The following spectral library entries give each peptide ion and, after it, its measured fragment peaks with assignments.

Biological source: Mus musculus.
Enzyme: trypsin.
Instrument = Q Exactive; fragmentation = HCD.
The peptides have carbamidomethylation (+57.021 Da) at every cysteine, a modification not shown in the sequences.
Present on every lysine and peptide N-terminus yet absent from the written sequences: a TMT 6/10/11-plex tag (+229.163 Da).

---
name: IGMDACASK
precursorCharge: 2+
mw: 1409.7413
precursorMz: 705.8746
moz: [101.071,110.071,136.076,138.055,155.081,156.123,158.092,158.136,165.364,173.149,175.119,175.156,176.159,183.149,186.153,188.159,203.616,204.187,211.144,212.103,229.167,230.170,247.177,248.180,257.662,257.755,258.107,258.264,258.361,258.459,273.212,301.207,315.259,336.613,337.349,337.373,337.516,343.254,344.250,372.244,376.275,400.275,433.296,444.301,458.304,459.248,459.479,463.307,473.290,489.359,501.286,503.320,531.316,534.343,555.335,574.354,630.327,646.342,652.420,659.396,659.841,660.232,661.018,661.082,661.478,661.875,673.910,694.374,696.876,717.375,731.372,759.370,765.411,781.460,844.466,849.412,877.410,880.439,894.433,910.508,922.435,948.445,1011.469,1030.619,1031.500,1032.261,1033.027,1033.807,1035.486,1039.548,1053.486,1068.499,1110.577,1181.586,1235.593,1238.609,1252.626,1253.626,1255.635,1256.634]
rel_int: [2,9,2,2,2,2,2,2,2,8,7,3,6,2,5,7,2,2,2,2,2,100,2,9,2,2,2,2,2,2,6,6,19,2,2,2,2,19,2,2,23,9,3,2,3,2,2,10,2,3,4,3,4,7,3,2,4,25,3,2,2,2,2,2,2,2,5,6,3,4,2,7,17,2,2,4,7,5,2,3,8,4,2,3,1,2,2,2,3,2,3,14,2,6,2,2,11,16,12,13]
ion: [null,null,null,null,null,null,null,null,null,null,null,null,null,null,null,null,null,null,null,null,null,"cleaved tag",null,null,null,null,null,null,null,null,null,null,"a1",null,null,null,null,"b1",null,null,"y1","b2",null,null,null,null,null,"y2",null,null,null,"a3","b3","y3",null,null,null,"b4",null,null,null,null,null,null,null,null,null,"y4","prec-H2O^2+","b5",null,null,"y5",null,null,"a6","b6","y6",null,null,null,"b7","y7",null,null,null,null,null,"b8",null,null,"y8",null,null,null,null,null,null,null,null]
Posterior probability: 99%

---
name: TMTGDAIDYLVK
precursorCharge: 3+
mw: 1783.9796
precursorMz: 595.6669
moz: [101.071,102.055,104.053,110.071,119.049,120.081,132.080,136.075,147.044,157.133,159.091,173.149,175.119,175.156,176.020,176.159,181.097,185.128,185.165,186.153,188.159,199.107,210.025,221.128,226.118,227.102,229.118,229.166,230.170,248.180,249.123,249.159,251.102,279.097,292.191,301.207,301.243,313.243,318.699,329.238,331.217,337.187,348.733,349.244,356.144,359.249,375.272,376.275,377.239,386.259,403.699,414.291,426.245,430.285,437.238,457.298,462.257,475.343,477.323,489.359,504.333,518.276,527.338,527.375,529.354,539.336,540.301,545.331,546.380,563.304,571.377,588.427,590.403,606.333,617.345,620.327,628.368,636.391,643.396,646.378,675.368,702.916,703.363,716.914,735.353,738.434,740.446,746.386,751.489,752.432,759.463,778.390,806.390,863.471,866.516,919.475,992.453,993.457,1034.500,1197.563]
rel_int: [7,6,7,15,4,17,3,83,3,3,34,5,6,2,3,4,19,2,4,2,3,5,5,9,3,3,7,3,59,65,4,6,10,5,5,3,3,2,2,6,7,4,5,2,3,3,3,100,6,3,2,5,9,6,3,8,8,61,9,23,3,6,4,3,5,7,12,4,5,6,2,22,3,5,5,4,5,15,9,10,3,5,10,11,55,5,3,8,7,6,7,3,38,4,7,5,8,12,35,3]
ion: [null,null,"immonium M",null,null,null,null,"immonium Y",null,"int(AI-CO)",null,null,null,null,null,null,null,"int(AI)",null,null,null,null,null,null,null,null,"int(ID)",null,"cleaved tag",null,null,null,"int(DY-CO)","int(DY)",null,null,null,null,null,null,"b1",null,null,null,null,"y1-NH3",null,"y1",null,null,null,null,null,null,null,null,"b2","y2",null,null,null,null,null,null,null,null,null,null,null,"b3",null,"y3",null,null,null,"b4",null,null,null,null,null,null,null,null,"b5",null,null,null,"y4",null,null,"a6","b6",null,"y5","b7",null,null,"b8","b9"]
Posterior probability: 99%

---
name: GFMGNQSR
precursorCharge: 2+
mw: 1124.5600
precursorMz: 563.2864
moz: [101.071,104.053,110.071,112.087,113.071,114.541,114.751,114.811,115.087,116.071,120.081,133.043,136.075,136.296,136.337,136.414,136.646,136.688,141.066,158.092,159.092,164.949,165.107,165.209,165.311,165.359,172.072,173.150,175.119,188.159,203.610,203.827,204.108,204.185,226.082,230.170,232.141,245.124,248.181,257.753,258.062,258.155,258.263,258.355,258.466,258.665,259.197,262.151,274.187,287.191,329.181,336.597,336.758,337.058,337.356,337.496,337.520,337.959,352.198,376.275,406.266,416.704,433.297,434.260,458.037,458.291,458.767,459.020,459.241,459.502,473.256,530.350,537.306,545.352,547.341,561.275,565.300,622.322,657.343,659.418,659.788,660.228,661.048,661.431,661.885,662.701,708.368,736.363,753.396,839.383,864.425,896.403,950.421,951.415,967.441,968.441,970.451,1031.445,1033.031,1033.907]
rel_int: [26,13,58,28,32,9,9,11,19,16,22,10,14,9,10,9,12,9,13,49,20,12,9,9,11,10,15,9,96,15,11,9,13,10,9,100,25,13,41,11,9,9,9,13,9,9,12,15,10,22,16,11,11,10,11,9,9,9,11,15,16,9,11,42,10,12,10,9,12,11,12,9,11,9,10,14,41,36,10,9,12,11,13,10,11,10,15,38,9,11,12,24,9,14,31,75,55,14,15,12]
ion: ["immonium Q","immonium M",null,"immonium R-NH3",null,null,null,null,null,null,"immonium F",null,null,null,null,null,null,null,null,"y1-NH3",null,null,null,null,null,null,null,null,"y1",null,null,null,null,null,null,"cleaved tag",null,"y2-NH3",null,null,null,null,null,null,null,null,"a1","y2",null,"b1",null,null,null,null,null,null,null,null,null,null,"a2",null,null,"b2",null,null,null,null,null,null,null,null,"a3",null,null,"y5","b3","b4",null,null,null,null,null,null,null,null,"a5","b5",null,"y7","b6",null,null,null,null,null,null,null,null,null]
Posterior probability: 99%